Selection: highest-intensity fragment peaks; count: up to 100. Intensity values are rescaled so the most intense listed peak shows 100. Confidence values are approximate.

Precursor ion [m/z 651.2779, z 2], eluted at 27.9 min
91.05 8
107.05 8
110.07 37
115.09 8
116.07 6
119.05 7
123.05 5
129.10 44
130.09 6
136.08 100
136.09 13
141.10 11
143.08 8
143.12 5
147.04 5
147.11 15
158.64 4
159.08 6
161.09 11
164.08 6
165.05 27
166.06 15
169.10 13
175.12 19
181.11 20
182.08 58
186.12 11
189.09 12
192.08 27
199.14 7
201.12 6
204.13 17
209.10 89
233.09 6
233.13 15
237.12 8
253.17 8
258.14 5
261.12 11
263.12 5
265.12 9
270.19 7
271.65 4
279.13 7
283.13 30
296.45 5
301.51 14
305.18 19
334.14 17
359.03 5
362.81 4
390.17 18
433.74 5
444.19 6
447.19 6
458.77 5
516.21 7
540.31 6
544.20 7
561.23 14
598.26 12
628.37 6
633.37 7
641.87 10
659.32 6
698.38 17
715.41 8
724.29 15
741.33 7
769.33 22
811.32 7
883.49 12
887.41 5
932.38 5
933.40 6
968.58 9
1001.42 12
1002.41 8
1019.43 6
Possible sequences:
* AHPYEGNYSTY - 99%
Modifications: none
Elemental formula: C59H76N14O20
Calculated mass: 1300.5360 Da
Matched intensity: 43%
Cleavages seen: 5 of 10
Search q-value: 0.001
Observed mass: 1300.541 Da
Peptide ends: one end was not made by the enzyme
Peak labels: 110.07 H immonium, 136.08 Y immonium, 181.11 a2+, 182.08 y1+, 209.10 b2+, 265.12 y2-H2O+, 283.13 y2+, 390.17 PYE internal, 447.19 PYEG internal, 561.23 PYEGN internal, 598.26 b5+, 724.29 PYEGNY internal, 741.33 a7+, 769.33 b7+, 1001.42 b9-H2O+, 1002.41 b9-NH3+, 1019.43 b9+

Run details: In terms of species, the sample is from Streptomyces peucetius subsp. caesius. The protease here was trypsin. Spectra were recorded on Q Exactive HF using HCD fragmentation.